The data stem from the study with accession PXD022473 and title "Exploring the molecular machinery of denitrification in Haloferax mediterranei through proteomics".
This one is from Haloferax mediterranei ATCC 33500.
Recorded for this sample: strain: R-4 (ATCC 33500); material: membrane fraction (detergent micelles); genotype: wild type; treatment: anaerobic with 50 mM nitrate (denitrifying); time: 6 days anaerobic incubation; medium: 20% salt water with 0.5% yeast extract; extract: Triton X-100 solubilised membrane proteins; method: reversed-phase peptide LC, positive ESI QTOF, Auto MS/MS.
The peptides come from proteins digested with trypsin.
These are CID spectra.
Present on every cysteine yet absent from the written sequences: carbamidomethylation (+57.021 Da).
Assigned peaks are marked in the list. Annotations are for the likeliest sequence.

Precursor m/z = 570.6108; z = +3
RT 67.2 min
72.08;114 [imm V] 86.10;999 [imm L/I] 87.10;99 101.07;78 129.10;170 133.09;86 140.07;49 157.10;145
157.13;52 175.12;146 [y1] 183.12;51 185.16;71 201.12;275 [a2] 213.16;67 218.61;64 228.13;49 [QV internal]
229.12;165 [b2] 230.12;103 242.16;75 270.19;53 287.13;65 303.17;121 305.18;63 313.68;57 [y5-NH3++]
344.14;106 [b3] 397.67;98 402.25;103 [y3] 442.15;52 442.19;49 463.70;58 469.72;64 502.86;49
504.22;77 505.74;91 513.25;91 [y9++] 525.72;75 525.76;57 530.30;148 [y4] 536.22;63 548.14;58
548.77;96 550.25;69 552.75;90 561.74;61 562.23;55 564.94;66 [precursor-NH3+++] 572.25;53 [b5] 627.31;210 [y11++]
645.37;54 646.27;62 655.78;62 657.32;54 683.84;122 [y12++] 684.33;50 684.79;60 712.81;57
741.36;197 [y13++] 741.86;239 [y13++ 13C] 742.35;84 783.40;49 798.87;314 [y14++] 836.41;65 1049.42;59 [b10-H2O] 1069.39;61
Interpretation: LDDLDLSASDLQVQR with a sodium ion in place of a proton (+21.982 Da) (unlocalised)
Confidence: probable, 90%
Observed mass: 1708.811 Da